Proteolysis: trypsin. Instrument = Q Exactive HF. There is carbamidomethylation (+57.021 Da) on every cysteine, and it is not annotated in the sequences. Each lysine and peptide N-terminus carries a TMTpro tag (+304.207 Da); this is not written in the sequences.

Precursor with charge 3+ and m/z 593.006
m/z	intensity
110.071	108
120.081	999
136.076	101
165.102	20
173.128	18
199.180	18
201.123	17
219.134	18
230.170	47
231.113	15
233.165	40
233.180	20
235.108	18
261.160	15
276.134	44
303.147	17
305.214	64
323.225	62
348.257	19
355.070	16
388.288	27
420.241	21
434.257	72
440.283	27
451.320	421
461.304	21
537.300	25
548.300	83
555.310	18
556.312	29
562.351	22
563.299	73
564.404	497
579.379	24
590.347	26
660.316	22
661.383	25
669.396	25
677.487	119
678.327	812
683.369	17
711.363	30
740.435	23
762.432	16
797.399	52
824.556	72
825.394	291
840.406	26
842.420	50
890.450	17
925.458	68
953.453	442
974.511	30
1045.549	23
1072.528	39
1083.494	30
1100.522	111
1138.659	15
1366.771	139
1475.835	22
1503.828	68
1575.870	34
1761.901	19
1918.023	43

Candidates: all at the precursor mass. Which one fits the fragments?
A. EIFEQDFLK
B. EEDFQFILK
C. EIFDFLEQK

It's B: EEDFQFILK. How many b and y ions does each candidate match? 3 for A, 10 for B and 3 for C.

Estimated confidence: 99%
Fragment ions: imm. F = 120.081; internal FI-CO = 233.165; internal FI = 261.160; internal FQ = 276.134; tag ion = 305.214; b1 = 434.257; y1 = 451.320; b2 = 563.299; y2 = 564.404; b3-H2O = 660.316; y3 = 677.487; b3 = 678.327; a4 = 797.399; y4 = 824.556; b4 = 825.394; a5 = 925.458; b5 = 953.453; a6 = 1072.528; b6-NH3 = 1083.494; b6 = 1100.522